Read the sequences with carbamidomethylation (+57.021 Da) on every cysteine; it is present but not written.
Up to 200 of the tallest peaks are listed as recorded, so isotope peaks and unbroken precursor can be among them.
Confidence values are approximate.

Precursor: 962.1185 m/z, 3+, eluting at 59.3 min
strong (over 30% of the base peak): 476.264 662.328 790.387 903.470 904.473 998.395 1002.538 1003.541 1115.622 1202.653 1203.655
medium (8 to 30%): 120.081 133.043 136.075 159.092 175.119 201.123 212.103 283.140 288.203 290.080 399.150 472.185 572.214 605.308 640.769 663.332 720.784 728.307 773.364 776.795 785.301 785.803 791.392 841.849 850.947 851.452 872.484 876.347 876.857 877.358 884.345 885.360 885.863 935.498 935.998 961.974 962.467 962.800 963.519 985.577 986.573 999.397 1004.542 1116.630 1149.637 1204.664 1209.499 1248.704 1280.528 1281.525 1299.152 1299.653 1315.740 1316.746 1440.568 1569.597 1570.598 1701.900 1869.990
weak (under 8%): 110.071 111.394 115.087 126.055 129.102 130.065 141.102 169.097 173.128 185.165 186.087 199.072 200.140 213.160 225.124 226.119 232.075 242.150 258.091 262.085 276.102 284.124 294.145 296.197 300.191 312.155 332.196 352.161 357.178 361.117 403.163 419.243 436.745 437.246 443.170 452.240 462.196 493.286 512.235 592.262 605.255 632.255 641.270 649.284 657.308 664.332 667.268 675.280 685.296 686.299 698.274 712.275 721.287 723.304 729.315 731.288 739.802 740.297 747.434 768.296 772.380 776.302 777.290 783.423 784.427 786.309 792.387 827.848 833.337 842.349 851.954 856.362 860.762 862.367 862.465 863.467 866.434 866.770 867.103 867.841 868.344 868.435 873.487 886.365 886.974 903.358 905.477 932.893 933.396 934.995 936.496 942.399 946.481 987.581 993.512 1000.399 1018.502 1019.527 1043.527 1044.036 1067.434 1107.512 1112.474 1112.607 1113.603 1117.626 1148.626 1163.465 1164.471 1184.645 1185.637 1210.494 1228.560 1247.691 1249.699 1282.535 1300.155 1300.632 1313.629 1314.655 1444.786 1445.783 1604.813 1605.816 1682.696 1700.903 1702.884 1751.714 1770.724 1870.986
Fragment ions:
immonium H 110.071
immonium C(cam) 133.043
immonium W 159.092
int(IS-CO) 173.128
y1 175.119
int(IV-CO) 185.165
int(NA) 186.087
int(IS) 201.123
int(NP) 212.103
int(IV) 213.160
int(AC) 232.075
int(LQ) 242.150
b3-H2O 258.091
int(CE-CO) 262.085
b3 276.102
int(PNA) 283.140
y2 288.203
int(CE) 290.080
int(SIV) 300.191
int(ACE) 361.117
int(CEI) 403.163
y3 419.243
int(PNAC) 443.170
y8++ 452.240
y4 476.264
int(PNACE) 572.214
b11++ 605.255
y5 605.308
b12-NH3++ 632.255
b12++ 640.769
b12++ M+1 641.270
y6 662.328
y6 M+1 663.332
y6 M+2 664.332
int(PNACEI) 685.296
int(PNACEI) M+1 686.299
b7 698.274
b13-NH3++ 712.275
b13++ 720.784
b13++ M+1 721.287
y7-H2O 772.380
y7-NH3 773.364
b14-H2O++ 776.302
b14-NH3++ 776.795
b14-NH3++ M+1 777.290
b14++ 785.301
b14++ M+1 785.803
b14++ M+2 786.309
y7 790.387
y7 M+1 791.392
b15-NH3++ 833.337
b15++ 841.849
b15++ M+1 842.349
a8 856.362
b16-NH3++ 876.857
b16-NH3++ M+1 877.358
b8 884.345
b16++ 885.360
b16++ M+1 885.863
b16++ M+2 886.365
y8 903.470
y8 M+1 904.473
y8 M+2 905.477
b17-H2O++ 932.893
b17-H2O++ M+1 933.396
b9 998.395
b9 M+1 999.397
b9 M+2 1000.399
y9 1002.538
y9 M+1 1003.541
y9 M+2 1004.542
y10 1115.622
y10 M+1 1116.630
y10 M+2 1117.626
y11-H2O 1184.645
y11-NH3 1185.637
y11 1202.653
y11 M+1 1203.655
y11 M+2 1204.664
b11 1209.499
b11 M+1 1210.494
b12 1280.528
b12 M+1 1281.525
b12 M+2 1282.535
y12 1315.740
y12 M+1 1316.746
b13 1440.568
y13 1444.786
y13 M+1 1445.783
b14 1569.597
b14 M+1 1570.598
y14 1604.813
y14 M+1 1605.816
b15 1682.696
b16-H2O 1751.714
Candidates, best first:
- GSMMGPHWNPNACEISIVLQGEGMIR (near certain, 99%)
Modifications: only the fixed ones | Formula: C122H194N36O37S4 | Calculated mass: 2883.3288 Da | Error: +1.7 ppm | Intensity explained: 66% | Cleavages seen: 19 of 25 | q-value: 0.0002 | Precursor neutral mass: 2883.334 Da | Order not fixed by the main ion series: G1-M3, M4-H7, P10-N11

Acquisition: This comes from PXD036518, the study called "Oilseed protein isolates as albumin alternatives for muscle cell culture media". The sample: organism: Brassica napus; material: rapeseed protein isolate; extract: alkaline extraction, acid precipitation, soluble at pH 7.2, ultrafiltration 3 kDa. The protease used was trypsin. Acquisition details: instrument Orbitrap Exploris 480, fragmentation HCD.